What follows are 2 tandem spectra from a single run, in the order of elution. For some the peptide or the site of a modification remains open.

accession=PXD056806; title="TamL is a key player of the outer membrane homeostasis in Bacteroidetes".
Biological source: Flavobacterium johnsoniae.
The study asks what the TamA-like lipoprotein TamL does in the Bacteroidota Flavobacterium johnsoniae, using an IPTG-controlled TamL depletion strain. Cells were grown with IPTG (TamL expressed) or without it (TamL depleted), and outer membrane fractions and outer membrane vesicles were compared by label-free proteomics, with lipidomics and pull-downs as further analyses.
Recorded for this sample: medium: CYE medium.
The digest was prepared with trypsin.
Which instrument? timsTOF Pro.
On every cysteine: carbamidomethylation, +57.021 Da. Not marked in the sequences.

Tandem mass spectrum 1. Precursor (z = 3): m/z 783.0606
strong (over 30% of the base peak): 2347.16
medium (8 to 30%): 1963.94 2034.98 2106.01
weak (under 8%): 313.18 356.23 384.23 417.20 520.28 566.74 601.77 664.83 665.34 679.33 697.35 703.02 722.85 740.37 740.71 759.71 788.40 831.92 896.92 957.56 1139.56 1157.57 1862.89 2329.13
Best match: AGLAATAESYKQHN(deam)QDLINSSK (30%) or AGLAATAESYKQHNQDLIN(deam)SSK (25%) or AGLAATAESYKQHNQ(deam)DLINSSK (25%) or something else (20%)
The doubt is over which residue is modified.
Neutral mass: 2346.160 Da
Peak annotations (top candidate):
788.40	y13++
831.92	y14++
1862.89	y16
1963.94	y17
2034.98	y18
2106.01	y19
740.37	y20+++
313.18	b4
384.23	b5
664.83	b13++
417.20	y4-H2O
356.23	a5
2347.16	p
740.71	y20+++ M+1

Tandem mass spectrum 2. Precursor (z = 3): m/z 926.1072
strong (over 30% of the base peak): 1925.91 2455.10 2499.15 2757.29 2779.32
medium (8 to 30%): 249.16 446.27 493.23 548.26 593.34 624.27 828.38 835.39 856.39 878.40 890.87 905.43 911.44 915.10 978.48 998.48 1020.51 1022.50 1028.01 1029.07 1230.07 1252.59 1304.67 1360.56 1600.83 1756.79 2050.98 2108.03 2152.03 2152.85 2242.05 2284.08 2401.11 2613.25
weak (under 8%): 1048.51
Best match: no confident match
Neutral mass: 2775.300 Da